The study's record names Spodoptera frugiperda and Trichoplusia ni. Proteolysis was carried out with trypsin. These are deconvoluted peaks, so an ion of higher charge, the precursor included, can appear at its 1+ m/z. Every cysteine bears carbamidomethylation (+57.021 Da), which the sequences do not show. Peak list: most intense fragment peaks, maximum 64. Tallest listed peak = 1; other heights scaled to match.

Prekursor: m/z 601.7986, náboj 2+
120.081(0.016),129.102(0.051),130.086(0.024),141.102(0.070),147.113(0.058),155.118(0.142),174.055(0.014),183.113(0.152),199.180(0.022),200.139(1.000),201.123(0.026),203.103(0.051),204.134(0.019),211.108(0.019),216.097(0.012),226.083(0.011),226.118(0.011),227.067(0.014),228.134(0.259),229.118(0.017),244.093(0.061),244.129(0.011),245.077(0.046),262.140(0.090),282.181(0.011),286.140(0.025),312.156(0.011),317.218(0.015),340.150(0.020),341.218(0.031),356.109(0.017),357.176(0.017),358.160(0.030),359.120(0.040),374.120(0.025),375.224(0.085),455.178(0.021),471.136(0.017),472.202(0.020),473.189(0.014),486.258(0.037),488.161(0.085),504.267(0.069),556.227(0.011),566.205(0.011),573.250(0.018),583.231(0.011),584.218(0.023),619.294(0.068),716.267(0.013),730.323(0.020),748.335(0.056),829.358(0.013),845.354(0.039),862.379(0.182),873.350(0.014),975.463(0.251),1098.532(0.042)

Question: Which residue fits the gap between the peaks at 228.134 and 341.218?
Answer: The step is 113.084; leucine or isoleucine (L/I) has residue mass 113.084 and matches it.

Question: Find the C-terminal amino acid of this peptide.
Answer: K = lysine.

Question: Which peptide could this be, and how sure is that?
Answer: NIINEDELDK
Conf.: near certain

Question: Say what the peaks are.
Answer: 200.14 a2 | 228.13 b2 | 975.46 y8 | 862.38 y7 | 262.14 y2 | 488.16 internal-NEDE | 375.22 y3 | 504.27 y4 | 619.29 y5 | 244.09 internal-NE | 147.11 y1 | 748.34 y6 | 129.10 y1-H2O | 245.08 internal-ED | 359.12 internal-NED | 845.35 y7-NH3 | 486.26 y4-H2O | 341.22 b3 | 358.16 internal-DEL | 201.12 internal-LD-CO | 374.12 internal-EDE | 130.09 y1-NH3 | 472.20 internal-INED | 730.32 y6-H2O | 340.15 internal-DEL-H2O | 211.11 b2-NH3 | 229.12 internal-LD | 356.11 internal-EDE-H2O | 357.18 internal-INE | 473.19 internal-DELD | 227.07 internal-ED-H2O | 216.10 internal-NE-CO | 244.13 y2-H2O | 226.08 internal-NE-H2O

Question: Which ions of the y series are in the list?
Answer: y1, y2, y3, y4, y5, y6, y7 and y8.

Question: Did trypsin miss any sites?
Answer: No missed cleavages.

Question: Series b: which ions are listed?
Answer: b2 and b3.